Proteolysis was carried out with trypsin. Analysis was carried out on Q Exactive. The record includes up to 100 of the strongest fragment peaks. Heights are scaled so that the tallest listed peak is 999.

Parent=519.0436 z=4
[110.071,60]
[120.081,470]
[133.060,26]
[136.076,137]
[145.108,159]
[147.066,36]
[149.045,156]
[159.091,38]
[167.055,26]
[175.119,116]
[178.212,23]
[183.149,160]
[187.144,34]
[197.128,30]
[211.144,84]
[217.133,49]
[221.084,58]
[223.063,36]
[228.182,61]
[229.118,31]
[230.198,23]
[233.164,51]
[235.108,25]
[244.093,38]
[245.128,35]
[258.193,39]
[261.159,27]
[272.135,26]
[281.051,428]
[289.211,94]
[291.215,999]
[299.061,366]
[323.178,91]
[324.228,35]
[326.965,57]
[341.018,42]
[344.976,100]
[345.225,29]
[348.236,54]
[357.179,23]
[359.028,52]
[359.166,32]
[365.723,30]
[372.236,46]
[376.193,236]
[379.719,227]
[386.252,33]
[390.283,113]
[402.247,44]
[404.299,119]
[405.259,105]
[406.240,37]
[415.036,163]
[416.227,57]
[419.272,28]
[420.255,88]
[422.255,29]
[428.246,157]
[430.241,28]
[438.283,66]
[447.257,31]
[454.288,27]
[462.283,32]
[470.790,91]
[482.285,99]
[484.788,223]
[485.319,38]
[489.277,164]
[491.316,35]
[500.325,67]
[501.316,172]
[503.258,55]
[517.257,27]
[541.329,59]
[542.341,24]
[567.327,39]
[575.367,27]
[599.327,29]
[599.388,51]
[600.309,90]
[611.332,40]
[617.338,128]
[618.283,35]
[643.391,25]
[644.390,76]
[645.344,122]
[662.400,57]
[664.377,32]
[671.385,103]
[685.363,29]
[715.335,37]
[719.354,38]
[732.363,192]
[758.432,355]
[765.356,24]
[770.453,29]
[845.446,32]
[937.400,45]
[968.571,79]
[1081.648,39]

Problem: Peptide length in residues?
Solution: It has 16 residues.

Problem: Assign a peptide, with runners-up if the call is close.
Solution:
- [iTRAQ4plex]-TVHYLPILFIDQLSNR 0.99

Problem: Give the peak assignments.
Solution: 175.119 (y1 +R), 376.193 (y3 +SN), 489.277 (y4 +L), 617.338 (y5 +Q), 732.363 (y6 +D), 845.446 (y7 +I), 345.225 (b2 +[iTRAQ4plex]-TV), 482.285 (b3 +H), 645.344 (b4 +Y), 323.178 (b4(2+)), 758.432 (b5 +L), 379.719 (b5(2+)), 428.246 (b6(2+) +P), 968.571 (b7 +I), 484.788 (b7(2+)), 1081.648 (b8 +L), 541.329 (b8(2+)), 272.135 (y2-NH3), 359.166 (y3-NH3), 599.327 (y5-H2O), 600.309 (y5-NH3), 715.335 (y6-NH3), 662.400 (b10-H2O(2+)), 454.288 (a3), 324.228 (LPI internal), 357.179 (IDQ internal), 110.071 (immonium H), 120.081 (immonium F), 136.076 (immonium Y), 145.108 (intact tag)

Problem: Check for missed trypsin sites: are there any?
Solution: No.